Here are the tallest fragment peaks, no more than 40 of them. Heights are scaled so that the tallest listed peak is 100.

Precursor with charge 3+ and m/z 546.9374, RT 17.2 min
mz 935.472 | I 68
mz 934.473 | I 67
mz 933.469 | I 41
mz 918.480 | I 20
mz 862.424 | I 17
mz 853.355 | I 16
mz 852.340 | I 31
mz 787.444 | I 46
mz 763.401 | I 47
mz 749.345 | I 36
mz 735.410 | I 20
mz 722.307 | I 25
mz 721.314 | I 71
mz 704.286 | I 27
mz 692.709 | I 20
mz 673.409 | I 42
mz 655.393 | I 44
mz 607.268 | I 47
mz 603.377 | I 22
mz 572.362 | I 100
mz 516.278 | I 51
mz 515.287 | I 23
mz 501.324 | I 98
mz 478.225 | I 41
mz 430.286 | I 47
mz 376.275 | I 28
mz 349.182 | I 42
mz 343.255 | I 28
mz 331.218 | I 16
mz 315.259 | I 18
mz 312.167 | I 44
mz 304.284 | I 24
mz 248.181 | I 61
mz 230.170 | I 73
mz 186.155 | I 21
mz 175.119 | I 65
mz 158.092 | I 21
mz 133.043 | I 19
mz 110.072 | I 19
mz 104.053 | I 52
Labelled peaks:
104.053,immonium M
158.092,y1-NH3
175.119,y1
230.170,tag ion
331.218,b1
349.182,y3
430.286,b2
478.225,y4
501.324,b3
572.362,b4
607.268,y5
655.393,b5-H2O
673.409,b5
704.286,y6-NH3
721.314,y6
787.444,b6
918.480,b7
Top candidate: (+229.16)-TVAATNMNEESSR - almost certain, 99%
PTMs: a TMT 6/10/11-plex tag on the N-terminus | Theoretical neutral mass: 1637.7882 Da | Error: +1.3 ppm | Matched intensity: 53% | Bond coverage: 11 of 12 | Order not shown by the fragments: none

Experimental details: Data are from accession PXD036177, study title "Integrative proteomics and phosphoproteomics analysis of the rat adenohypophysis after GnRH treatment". The specimen is from Rattus norvegicus. Conditions of this sample: material: adenohypophysis; multiplexed conditions: negative control and GnRH (gonadorelin) treated. The protein sample was treated with trypsin for digestion. Spectra from Q Exactive HF, fragmentation method HCD.